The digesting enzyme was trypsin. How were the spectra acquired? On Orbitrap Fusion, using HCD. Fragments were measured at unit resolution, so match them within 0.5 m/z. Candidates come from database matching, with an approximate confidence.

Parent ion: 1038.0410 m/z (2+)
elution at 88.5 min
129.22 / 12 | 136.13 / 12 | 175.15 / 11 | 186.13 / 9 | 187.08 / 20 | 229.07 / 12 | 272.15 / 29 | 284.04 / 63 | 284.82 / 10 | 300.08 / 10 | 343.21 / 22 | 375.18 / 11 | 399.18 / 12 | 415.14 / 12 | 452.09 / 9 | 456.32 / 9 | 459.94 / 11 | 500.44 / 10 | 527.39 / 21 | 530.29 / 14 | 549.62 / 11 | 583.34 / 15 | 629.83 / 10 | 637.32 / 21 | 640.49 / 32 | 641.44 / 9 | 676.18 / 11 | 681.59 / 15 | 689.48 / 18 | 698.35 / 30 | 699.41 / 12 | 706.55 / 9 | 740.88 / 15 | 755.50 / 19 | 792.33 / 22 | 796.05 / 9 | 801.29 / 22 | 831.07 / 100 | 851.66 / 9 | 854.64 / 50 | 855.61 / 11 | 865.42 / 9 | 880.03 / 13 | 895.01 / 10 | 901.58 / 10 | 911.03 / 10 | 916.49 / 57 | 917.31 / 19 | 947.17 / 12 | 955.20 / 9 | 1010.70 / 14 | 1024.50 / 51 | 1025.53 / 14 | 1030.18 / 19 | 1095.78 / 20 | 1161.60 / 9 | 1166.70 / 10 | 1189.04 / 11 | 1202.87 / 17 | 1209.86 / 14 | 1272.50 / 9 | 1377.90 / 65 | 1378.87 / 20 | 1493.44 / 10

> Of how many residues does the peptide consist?
Residues: 21.

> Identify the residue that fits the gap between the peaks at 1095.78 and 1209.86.
For a gap of 114.08, the match is asparagine (N), with residue mass 114.04.

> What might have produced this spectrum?
GELDPADPANAGIVDIALAPR [99%]

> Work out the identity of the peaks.
y1 at 175.15; y3 at 343.21; y4 at 456.32; y5 at 527.39; y6 at 640.49; y7 at 755.50; y8 at 854.64; y10 at 1024.50; y11 at 1095.78; y12 at 1209.86; y14 at 1377.90; y14^2 at 689.48; y17^2 at 831.07; b2 at 187.08; b3 at 300.08; b4 at 415.14; b6 at 583.34; b7 at 698.35; y2 or a3 at 272.15; y6 iso1 at 641.44; b7 iso1 at 699.41; y8 iso1 at 855.61; y10 iso1 at 1025.53; y14 iso1 at 1378.87

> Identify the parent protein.
Alpha/beta hydrolase domain-containing protein (BK022_10605, A0A1S1P5Z6), residues 56 to 76 (other genes whose proteins hold it: 2).